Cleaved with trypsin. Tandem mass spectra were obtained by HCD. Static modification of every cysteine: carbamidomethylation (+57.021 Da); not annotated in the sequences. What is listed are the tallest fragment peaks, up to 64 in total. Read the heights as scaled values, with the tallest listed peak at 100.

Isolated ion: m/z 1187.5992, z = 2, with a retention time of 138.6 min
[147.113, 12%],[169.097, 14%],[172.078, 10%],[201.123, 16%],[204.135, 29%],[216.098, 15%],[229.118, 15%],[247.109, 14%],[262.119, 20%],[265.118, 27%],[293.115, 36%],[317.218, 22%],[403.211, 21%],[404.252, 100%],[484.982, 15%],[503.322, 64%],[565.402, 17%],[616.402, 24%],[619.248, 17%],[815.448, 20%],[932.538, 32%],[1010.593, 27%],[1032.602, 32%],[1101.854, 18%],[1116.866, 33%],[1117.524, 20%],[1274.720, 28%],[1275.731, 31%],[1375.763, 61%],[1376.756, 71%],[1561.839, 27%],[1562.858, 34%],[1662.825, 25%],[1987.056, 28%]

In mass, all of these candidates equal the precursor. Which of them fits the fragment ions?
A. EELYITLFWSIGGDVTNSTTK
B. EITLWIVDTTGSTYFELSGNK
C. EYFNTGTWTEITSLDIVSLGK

C, i.e. EYFNTGTWTEITSLDIVSLGK.

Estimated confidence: 0.99
Matched peaks: 404.252 is y4; 1376.756 is y13+i; 503.322 is y5; 1375.763 is y13; 293.115 is b2; 1032.602 is y10; 1275.731 is y12+i; 204.135 is y2; 1274.720 is y12; 265.118 is a2; 1561.839 is y14; 616.402 is y6; 317.218 is y3; 262.119 is internal-FN; 201.123 is internal-SL; 216.098 is internal-NT; 229.118 is internal-LD; 147.113 is y1